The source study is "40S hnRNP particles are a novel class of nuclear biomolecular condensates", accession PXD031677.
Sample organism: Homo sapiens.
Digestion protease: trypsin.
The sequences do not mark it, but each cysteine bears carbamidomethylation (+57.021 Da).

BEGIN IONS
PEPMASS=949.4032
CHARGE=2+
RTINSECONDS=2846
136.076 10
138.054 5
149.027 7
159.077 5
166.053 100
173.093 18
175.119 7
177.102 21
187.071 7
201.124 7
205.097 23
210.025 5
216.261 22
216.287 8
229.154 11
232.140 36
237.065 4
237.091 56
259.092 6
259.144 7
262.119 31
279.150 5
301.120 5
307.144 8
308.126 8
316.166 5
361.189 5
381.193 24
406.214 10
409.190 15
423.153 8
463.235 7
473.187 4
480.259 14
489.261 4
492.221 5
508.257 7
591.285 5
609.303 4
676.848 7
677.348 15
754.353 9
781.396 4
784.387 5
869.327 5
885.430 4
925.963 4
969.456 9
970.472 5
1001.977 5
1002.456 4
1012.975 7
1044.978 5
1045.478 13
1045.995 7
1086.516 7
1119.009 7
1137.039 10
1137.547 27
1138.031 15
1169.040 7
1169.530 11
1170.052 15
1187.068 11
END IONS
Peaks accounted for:
m/z 136.076: Imm-Y
m/z 166.053: y1
m/z 173.093: y2-64
m/z 177.102: a2
m/z 205.097: b2
m/z 237.091: y2
m/z 262.119: b3
m/z 308.126: y3
m/z 381.193: a4
m/z 409.190: b4
m/z 423.153: y4
m/z 473.187: int(EEVD)
m/z 480.259: a5
m/z 508.257: b5
m/z 609.303: b6
m/z 754.353: b7-18
Candidate: GFGFVTYSCVEEVDAAM(ox)
Est. probability: 99%
Next best: none in contention
PTMs: oxidation on M17 | Elemental formula: C83H120N18O29S2 | Theoretical neutral mass: 1896.7910 Da | Error: +0.4 ppm | Intensity explained: 47% | Cleavages seen: 9 of 16 | Specificity: one end was not made by the enzyme | Order taken from the database: G1-F2, Y7-V13